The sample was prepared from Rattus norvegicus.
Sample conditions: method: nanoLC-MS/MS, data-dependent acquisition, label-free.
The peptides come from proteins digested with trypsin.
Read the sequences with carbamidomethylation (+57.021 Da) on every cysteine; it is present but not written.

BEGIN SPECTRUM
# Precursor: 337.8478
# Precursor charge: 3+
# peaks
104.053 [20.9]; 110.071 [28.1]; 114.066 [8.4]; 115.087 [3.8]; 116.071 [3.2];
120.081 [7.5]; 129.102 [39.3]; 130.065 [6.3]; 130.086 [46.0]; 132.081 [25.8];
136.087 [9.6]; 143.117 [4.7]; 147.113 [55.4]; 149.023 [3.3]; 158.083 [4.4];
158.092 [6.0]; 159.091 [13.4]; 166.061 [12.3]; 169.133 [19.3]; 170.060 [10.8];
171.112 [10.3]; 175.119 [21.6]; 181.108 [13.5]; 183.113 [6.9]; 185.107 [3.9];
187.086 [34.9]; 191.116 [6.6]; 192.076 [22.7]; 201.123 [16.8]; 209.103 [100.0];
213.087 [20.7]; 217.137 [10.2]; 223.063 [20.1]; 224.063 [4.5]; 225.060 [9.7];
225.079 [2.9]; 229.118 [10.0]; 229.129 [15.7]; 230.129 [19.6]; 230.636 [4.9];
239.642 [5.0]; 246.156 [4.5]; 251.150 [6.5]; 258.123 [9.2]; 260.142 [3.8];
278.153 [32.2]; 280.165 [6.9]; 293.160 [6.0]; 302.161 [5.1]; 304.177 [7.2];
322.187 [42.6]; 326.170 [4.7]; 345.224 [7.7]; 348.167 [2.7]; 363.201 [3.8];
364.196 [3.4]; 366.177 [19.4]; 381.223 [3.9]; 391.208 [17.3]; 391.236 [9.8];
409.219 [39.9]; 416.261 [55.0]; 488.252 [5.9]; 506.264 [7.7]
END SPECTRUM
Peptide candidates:
1) AHLSPDLMK - high, 99%
Formula: C44H74N12O13S; Precursor mass error: -0.3 ppm; Share of listed intensity explained: 55%; Residues the ladder does not order: A1-H2, P5-D6
Fragment annotation: y1 147.113, y2 278.153, y3 391.236, y5(2+) 302.161, b2 209.103, b3 322.187, b4 409.219, y1-H2O 129.102, y1-NH3 130.086, y2-H2O 260.142, y4-H2O 488.252, b3-H2O 304.177, b4-H2O 391.208, a2 181.108, a4 381.223, p(2+) 506.264, int(LS-H2O) 183.113, int(LS) 201.123, int(PD) 213.087, int(DL) 229.118, int(HL) 251.150, int(PDL) 326.170, M immonium 104.053, H immonium 110.071